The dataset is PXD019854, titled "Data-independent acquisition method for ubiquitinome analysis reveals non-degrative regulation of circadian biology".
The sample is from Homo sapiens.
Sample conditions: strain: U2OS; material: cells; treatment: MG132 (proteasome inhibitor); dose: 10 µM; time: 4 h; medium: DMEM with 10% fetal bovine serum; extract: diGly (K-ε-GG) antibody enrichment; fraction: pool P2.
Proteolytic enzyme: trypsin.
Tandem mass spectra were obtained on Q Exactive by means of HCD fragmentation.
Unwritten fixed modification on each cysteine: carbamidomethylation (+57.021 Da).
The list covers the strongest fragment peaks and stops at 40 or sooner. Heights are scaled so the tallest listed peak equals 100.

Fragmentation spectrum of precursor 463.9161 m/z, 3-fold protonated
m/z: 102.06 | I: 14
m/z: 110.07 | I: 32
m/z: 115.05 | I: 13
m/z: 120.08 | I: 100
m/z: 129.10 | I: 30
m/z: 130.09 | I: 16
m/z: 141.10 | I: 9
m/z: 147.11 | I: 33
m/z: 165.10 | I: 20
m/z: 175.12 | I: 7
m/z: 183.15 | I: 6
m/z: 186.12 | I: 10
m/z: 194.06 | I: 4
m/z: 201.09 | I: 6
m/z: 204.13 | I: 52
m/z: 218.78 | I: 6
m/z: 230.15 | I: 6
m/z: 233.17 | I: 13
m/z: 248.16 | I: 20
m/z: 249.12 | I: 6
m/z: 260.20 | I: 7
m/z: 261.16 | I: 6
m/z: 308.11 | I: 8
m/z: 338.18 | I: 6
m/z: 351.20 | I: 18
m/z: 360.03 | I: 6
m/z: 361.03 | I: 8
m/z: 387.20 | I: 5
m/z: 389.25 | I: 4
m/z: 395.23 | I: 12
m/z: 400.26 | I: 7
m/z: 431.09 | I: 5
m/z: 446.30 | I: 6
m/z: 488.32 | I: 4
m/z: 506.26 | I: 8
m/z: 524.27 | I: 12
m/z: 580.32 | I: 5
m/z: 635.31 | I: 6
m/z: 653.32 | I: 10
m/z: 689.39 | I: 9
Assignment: SNK(+114.04)GSIDQSVLK (90%)
Molecular formula: C57H100N18O22
Precursor error: +0.4 ppm
Backbone bonds with an ion: 4 of 11
Protein match: Nipped-B-like protein (NIPBL, Q6KC79)
Residues: 1038-1049
Annotation:
m/z 129.10: y(1)-H2O
m/z 130.09: y(1)-NH3
m/z 147.11: y(1)
m/z 260.20: y(2)
m/z 446.30: y(4)
m/z 689.39: y(6)